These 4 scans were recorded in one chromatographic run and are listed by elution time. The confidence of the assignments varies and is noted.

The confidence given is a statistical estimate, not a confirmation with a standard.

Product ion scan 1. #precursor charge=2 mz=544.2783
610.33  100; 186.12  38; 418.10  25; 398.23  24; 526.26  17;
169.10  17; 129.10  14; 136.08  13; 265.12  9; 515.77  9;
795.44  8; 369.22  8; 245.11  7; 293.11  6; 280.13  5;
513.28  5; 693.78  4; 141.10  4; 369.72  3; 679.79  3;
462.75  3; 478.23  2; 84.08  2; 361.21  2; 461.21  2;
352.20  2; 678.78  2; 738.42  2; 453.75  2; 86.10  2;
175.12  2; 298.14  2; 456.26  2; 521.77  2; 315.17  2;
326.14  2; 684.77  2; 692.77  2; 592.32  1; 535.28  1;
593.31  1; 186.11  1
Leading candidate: YEK[Carbamidomethyl]PGSPPR - more likely than not
Fragment matches: 136.08 = imm(Y) | 175.12 = y(1) | 265.12 = a(2) | 293.11 = b(2) | 315.17 = internal EK[Carbamidomethyl] | 352.20 = y(3)-NH3 | 369.22 = y(3) | 398.23 = y(7)²⁺ | 453.75 = y(8)-H2O²⁺ | 456.26 = y(4) | 461.21 = b(3)-NH3 | 462.75 = y(8)²⁺ | 478.23 = b(3) | 513.28 = y(5) | 535.28 = parent-H2O²⁺ | 592.32 = y(6)-H2O | 593.31 = y(6)-NH3 | 610.33 = y(6) | 795.44 = y(7)

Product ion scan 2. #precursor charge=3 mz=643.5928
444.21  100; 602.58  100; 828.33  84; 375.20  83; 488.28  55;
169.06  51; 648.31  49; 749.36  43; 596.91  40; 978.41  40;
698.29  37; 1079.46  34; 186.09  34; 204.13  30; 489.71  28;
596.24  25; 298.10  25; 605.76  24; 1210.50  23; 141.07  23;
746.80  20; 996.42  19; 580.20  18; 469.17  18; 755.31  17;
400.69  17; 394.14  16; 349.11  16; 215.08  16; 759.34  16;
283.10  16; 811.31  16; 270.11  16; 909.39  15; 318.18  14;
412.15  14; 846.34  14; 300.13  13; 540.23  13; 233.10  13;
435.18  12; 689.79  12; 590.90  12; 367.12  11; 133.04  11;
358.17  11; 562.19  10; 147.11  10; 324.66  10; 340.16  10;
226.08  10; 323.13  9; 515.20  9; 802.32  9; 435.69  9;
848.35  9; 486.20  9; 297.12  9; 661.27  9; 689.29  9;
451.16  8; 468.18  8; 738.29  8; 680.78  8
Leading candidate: QGENGQM[Carbamidomethyl]MSC[Carbamidomethyl]TC[Carbamidomethyl]LGNGK - about even or QGENGQMM[Carbamidomethyl]SC[Carbamidomethyl]TC[Carbamidomethyl]LGNGK - less likely
Fragment matches (top candidate): 133.04 = imm(C(cam)) | 147.11 = y(1) | 169.06 = b(2)-NH3 | 186.09 = b(2) | 204.13 = y(2) | 297.12 = b(3)-H2O | 298.10 = b(3)-NH3 | 300.13 = internal NGQ | 318.18 = y(3) | 324.66 = y(6)²⁺ | 349.11 = internal SC[Carbamidomethyl]T | 358.17 = y(4)-NH3 | 375.20 = y(4) | 412.15 = b(4)-NH3 | 468.18 = b(5)-H2O | 469.17 = b(5)-NH3 | 486.20 = b(5) | 488.28 = y(5) | 489.71 = y(9)-H2O²⁺ | 596.24 = b(6)-H2O | 648.31 = y(6) | 749.36 = y(7) | 802.32 = b(7) | 909.39 = y(8) | 978.41 = y(9)-H2O | 996.42 = y(9)

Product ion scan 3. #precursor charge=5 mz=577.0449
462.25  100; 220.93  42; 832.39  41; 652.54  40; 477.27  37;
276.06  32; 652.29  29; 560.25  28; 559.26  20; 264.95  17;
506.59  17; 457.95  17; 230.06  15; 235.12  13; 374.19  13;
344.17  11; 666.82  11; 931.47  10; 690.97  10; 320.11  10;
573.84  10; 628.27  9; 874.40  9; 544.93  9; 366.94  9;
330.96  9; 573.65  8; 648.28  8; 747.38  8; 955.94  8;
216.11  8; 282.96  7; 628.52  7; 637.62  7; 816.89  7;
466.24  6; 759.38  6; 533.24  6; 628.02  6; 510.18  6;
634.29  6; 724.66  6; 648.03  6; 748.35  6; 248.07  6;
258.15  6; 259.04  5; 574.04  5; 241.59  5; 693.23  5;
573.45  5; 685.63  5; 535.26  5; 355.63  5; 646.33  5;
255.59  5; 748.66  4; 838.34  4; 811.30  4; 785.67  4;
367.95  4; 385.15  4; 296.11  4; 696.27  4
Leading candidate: C[Carbamidomethyl]DPHEATC[Carbamidomethyl]YDDGKTYHVGE[Carbamidomethyl]QWQK - about even or C[Carbamidomethyl]DPHEATC[Carbamidomethyl]YDDGKTYHVGEQWQK[Carbamidomethyl] - less likely
Fragment matches (top candidate): 248.07 = a(2) | 255.59 = b(4)²⁺ | 258.15 = y(2)-NH3 | 276.06 = b(2) | 320.11 = b(5)²⁺ | 355.63 = b(6)²⁺ | 466.24 = y(7)²⁺ | 506.59 = y(12)³⁺ | 510.18 = b(4) | 544.93 = y(13)³⁺ | 637.62 = y(15)³⁺ | 666.82 = y(10)²⁺ | 690.97 = y(16)³⁺ | 696.27 = internal PHEATC[Carbamidomethyl] | 724.66 = y(17)³⁺ | 759.38 = y(12)²⁺ | 811.30 = b(7) | 816.89 = y(13)²⁺ | 832.39 = y(6) | 874.40 = y(14)²⁺ | 931.47 = y(7) | 955.94 = y(15)²⁺

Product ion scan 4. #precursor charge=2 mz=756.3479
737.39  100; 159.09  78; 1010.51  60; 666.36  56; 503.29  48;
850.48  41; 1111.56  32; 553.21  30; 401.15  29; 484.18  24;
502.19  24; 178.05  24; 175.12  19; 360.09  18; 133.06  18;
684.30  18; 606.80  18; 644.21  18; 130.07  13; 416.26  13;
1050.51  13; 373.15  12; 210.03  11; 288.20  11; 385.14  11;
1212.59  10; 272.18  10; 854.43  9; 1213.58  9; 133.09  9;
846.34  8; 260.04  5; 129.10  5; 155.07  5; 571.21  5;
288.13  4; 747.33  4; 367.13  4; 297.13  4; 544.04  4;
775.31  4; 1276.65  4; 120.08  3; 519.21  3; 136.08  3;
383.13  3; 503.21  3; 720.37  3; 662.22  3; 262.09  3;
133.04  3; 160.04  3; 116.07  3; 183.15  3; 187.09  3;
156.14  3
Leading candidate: [Formyl]-GEWTC[Carbamidomethyl]IAYSQLR - highly likely
Monoisotopic mass: 1510.6875 Da
Intensity explained: 68%
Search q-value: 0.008
Fragment matches: 133.04 = imm(C(cam)) | 136.08 = imm(Y) | 159.09 = imm(W) | 175.12 = y(1) | 262.09 = internal TC[Carbamidomethyl] | 288.13 = internal WT | 288.20 = y(2) | 373.15 = a(3) | 383.13 = b(3)-H2O | 401.15 = b(3) | 416.26 = y(3) | 484.18 = b(4)-H2O | 502.19 = b(4) | 503.29 = y(4) | 644.21 = b(5)-H2O | 662.22 = b(5) | 666.36 = y(5) | 720.37 = y(6)-NH3 | 737.39 = y(6) | 775.31 = b(6) | 846.34 = b(7) | 850.48 = y(7) | 1010.51 = y(8) | 1111.56 = y(9)

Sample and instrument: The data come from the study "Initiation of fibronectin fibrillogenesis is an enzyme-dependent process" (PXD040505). Sample origin: Homo sapiens. The study asks whether fibronectin fibril formation starts with an enzyme-dependent step before force transmission, namely fibronectin oxidation by lysyl oxidase family members. Mass spectrometry was used to detect oxidation of lysine residues on fibronectin. The proteins had been digested by trypsin. Which fragmentation method? HCD.